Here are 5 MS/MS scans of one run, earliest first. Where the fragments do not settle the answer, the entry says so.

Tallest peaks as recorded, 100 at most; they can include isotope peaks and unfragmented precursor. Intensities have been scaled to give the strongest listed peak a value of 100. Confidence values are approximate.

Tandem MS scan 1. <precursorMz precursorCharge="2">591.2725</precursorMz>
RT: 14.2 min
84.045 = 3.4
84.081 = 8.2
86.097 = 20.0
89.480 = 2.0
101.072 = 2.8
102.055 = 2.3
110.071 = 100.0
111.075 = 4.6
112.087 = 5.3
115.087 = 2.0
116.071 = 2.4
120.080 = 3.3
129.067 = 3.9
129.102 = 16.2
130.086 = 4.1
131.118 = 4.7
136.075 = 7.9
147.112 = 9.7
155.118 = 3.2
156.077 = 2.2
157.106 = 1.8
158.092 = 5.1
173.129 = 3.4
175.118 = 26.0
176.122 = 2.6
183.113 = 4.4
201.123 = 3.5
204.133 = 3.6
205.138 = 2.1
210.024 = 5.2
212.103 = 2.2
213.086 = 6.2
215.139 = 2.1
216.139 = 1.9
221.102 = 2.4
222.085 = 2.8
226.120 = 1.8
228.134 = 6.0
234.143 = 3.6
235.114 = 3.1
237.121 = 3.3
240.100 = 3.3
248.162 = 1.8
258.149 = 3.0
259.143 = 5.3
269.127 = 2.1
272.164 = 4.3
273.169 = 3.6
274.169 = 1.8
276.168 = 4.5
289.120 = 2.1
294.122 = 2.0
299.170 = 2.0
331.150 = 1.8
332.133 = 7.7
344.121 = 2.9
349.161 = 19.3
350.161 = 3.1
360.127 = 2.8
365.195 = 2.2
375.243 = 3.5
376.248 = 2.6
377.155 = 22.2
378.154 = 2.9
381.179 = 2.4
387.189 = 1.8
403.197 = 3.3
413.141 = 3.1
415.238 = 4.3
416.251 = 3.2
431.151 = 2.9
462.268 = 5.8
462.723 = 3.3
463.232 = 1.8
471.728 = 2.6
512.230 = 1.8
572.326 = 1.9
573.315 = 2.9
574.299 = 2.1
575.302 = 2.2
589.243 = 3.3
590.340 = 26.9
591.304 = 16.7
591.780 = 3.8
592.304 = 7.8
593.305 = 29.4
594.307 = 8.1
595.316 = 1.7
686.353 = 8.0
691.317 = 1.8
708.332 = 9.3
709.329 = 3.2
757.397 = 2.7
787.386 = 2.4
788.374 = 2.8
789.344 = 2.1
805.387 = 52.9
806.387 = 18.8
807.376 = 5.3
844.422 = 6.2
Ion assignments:
y1 +R	175.118
y2 +T	276.168
y4 +SV	462.268
y5 +M	593.305
y6 +D	708.332
y7 +P	805.387
y7++	403.197
y8++ +H	471.728
b2 +[Glu->pyro-Glu]-EQ	240.100
b3 +H	377.155
b5 +PD	589.243
y1-NH3	158.092
y2-NH3	259.143
y5-H2O	575.302
y6-NH3	691.317
y7-H2O	787.386
y7-NH3	788.374
y8-H2O++	462.723
b2-H2O	222.085
b3-NH3	360.127
a1	84.045
a2	212.103
a3	349.161
internal VT-CO	173.129
internal VT-H2O	183.113
internal VT	201.123
internal PD	213.086
imm Q	101.072
imm E	102.055
imm H	110.071
imm R-NH3	112.087
imm H M+1	111.075
y1 M+1	176.122
a3 M+1	350.161
y5 M+1	594.307
y7 M+1	806.387
Top hit: [Glu->pyro-Glu]-EQHPDMSVTR
Chance of being right: 70%
Could also be: nothing close

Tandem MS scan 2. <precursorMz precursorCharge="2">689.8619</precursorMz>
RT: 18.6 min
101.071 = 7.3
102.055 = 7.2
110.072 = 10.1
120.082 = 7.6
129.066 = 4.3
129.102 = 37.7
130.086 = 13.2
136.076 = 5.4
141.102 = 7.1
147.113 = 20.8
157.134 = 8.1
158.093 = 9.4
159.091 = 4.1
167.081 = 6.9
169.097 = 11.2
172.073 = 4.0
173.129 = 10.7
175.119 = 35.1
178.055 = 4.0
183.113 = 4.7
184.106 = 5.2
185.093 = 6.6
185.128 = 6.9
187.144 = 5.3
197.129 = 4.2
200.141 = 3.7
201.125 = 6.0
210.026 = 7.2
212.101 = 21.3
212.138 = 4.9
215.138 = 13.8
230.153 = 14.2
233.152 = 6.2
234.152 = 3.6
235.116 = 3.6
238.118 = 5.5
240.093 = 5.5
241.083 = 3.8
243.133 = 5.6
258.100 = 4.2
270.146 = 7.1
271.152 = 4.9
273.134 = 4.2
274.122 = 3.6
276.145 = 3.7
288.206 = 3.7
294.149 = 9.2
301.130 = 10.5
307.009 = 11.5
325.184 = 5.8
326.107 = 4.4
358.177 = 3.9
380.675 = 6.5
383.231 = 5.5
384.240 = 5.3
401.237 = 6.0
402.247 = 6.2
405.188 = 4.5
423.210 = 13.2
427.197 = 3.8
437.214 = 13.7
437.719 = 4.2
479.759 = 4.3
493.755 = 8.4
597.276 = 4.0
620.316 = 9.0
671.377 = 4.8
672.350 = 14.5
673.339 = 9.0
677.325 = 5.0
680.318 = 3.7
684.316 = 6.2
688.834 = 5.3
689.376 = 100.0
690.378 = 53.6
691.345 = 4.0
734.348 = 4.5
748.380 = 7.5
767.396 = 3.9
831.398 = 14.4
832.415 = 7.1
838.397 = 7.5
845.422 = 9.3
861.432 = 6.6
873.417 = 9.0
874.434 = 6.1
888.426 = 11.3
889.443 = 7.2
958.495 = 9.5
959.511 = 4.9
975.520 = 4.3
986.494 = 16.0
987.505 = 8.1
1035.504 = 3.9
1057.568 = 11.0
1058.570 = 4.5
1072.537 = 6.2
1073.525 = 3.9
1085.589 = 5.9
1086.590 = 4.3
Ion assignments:
y1 +K	147.113
y2 +M[Oxidation]	294.149
b2 +PN	212.101
b5 +DNR	597.276
b6++ +Y	380.675
b7 +L	873.417
b7++	437.214
b8 +L	986.494
b8++	493.755
b9 +V	1085.589
y1-H2O	129.102
y1-NH3	130.086
a2	184.106
a7	845.422
imm Y	136.076
b7++ M+1	437.719
b8 M+1	987.505
b9 M+1	1086.590
Top hit: PNDNRYLLVM[Oxidation]K
Chance of being right: 99%
Could also be: nothing close

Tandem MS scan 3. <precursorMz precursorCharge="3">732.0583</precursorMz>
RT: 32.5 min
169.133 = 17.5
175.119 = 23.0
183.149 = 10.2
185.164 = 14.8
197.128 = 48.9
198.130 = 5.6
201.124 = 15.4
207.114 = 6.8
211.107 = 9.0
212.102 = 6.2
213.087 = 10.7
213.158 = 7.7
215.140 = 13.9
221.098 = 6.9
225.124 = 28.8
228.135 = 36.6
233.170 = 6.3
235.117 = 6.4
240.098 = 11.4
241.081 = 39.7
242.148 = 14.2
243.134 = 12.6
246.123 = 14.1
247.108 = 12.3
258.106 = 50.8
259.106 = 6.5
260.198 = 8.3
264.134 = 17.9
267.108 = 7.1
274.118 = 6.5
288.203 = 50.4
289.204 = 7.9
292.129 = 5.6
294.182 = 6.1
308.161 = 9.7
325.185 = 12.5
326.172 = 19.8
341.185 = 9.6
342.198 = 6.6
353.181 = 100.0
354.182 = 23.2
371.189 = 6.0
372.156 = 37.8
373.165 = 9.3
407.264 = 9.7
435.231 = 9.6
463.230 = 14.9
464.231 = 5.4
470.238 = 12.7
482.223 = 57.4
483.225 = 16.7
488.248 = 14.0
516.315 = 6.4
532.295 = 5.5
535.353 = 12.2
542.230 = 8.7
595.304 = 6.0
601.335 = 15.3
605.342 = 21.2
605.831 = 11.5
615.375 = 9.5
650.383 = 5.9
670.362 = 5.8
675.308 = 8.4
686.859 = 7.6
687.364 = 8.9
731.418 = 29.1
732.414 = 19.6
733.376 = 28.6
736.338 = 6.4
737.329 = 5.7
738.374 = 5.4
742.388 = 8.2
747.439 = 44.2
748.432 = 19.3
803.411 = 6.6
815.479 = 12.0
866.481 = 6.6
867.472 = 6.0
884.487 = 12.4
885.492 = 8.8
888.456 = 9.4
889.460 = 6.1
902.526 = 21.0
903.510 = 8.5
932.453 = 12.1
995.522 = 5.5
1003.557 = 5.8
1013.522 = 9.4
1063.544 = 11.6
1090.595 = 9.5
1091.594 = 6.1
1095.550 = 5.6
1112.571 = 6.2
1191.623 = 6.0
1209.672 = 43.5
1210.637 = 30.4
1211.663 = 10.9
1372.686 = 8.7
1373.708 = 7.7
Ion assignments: -
Top hit: no reliable match

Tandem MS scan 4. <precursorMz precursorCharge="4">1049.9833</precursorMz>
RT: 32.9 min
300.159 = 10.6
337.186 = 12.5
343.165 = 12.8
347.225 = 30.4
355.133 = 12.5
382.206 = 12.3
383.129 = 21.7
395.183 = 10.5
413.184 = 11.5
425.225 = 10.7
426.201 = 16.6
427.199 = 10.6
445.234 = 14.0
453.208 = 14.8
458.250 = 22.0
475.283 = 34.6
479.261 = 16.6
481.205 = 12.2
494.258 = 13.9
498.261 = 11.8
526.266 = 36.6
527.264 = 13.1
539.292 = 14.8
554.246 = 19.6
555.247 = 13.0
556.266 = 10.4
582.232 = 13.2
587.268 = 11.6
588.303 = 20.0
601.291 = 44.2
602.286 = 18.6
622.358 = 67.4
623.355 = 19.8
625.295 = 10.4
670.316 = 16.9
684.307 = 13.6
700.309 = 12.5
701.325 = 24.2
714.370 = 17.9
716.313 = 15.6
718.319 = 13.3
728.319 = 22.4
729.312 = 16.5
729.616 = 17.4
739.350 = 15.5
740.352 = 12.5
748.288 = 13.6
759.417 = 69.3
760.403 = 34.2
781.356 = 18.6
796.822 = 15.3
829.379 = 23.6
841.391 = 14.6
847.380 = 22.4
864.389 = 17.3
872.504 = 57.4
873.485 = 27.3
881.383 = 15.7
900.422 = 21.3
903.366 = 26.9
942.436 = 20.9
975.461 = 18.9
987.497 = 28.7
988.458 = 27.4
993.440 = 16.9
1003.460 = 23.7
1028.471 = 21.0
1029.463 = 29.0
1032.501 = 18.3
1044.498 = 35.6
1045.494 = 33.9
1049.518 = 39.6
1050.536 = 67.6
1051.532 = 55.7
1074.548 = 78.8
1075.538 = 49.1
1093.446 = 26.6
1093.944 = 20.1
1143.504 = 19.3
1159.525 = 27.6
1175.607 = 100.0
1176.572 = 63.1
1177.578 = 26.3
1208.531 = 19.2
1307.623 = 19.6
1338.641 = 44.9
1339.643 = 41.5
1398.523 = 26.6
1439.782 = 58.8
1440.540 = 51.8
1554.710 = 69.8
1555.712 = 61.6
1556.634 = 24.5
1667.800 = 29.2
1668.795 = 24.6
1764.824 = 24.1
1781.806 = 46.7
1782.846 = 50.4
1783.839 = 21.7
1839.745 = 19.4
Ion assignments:
y3 +ISK	347.225
y4 +Q	475.283
y5 +F	622.358
y6 +H	759.417
y7 +L	872.504
y8++ +D	494.258
y9 +S	1074.548
y10 +T	1175.607
y10++	588.303
y11 +Y	1338.641
y13 +DT	1554.710
y14 +L	1667.800
b3 +SKS[Phospho]	383.129
b12+++	453.208
b21++	1208.531
y4-NH3	458.250
y15-NH3	1764.824
b4-H3PO4	382.206
b5-H3PO4	479.261
b7-H3PO4++	337.186
b13-NH3++	728.319
b16-H3PO4++	881.383
b19-H2O++	1093.446
b21-H3PO4++	1159.525
a3	355.133
b19-H2O++ M+1	1093.944
y11 M+1	1339.643
y13 M+1	1555.712
y14 M+1	1668.795
Top hit: SKS[Phospho]PPPPEEEAKDEEEDQTLVNLDTYTSDLHFQISK
Chance of being right: 75%
Could also be: S[Phospho]KSPPPPEEEAKDEEEDQTLVNLDTYTSDLHFQISK, 15%
Too few site-determining ions to place the modification firmly.

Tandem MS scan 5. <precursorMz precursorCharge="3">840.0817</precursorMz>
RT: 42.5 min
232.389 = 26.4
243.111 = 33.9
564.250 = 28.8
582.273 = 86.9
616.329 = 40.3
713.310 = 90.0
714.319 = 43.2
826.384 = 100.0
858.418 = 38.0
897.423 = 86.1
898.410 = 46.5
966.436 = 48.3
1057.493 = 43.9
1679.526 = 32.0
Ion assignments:
y5	616.329
y7 +NQ	858.418
b5	582.273
b6 +M	713.310
b7 +I	826.384
b8 +A	897.423
b5-H2O	564.250
b6 M+1	714.319
Top hit: [Delta:H(2)C(2)]-M[Oxidation]IASHMIAC[Carbamidomethyl]LFTELNQNQVQK
Chance of being right: 40%
Could also be: nothing close

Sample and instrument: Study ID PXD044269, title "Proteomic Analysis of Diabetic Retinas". Material from Mus musculus was analysed. The study asks how diabetes changes the retinal proteome and O-glycoproteome in mice. Retinas from streptozotocin-induced diabetic and vehicle-treated control mice were taken 12 weeks after injection and analysed by global GeLC-MS/MS proteomics, with a separate O-glycan enriched workflow. Retina lysates in T-PER, SDS-PAGE with lanes cut into 3 fractions, in-gel trypsin digestion; nano-LC on a C18 column coupled to a Q Exactive HF-X, top-18 data-dependent MS2. Digestion enzyme: trypsin. Fragmentation type: HCD.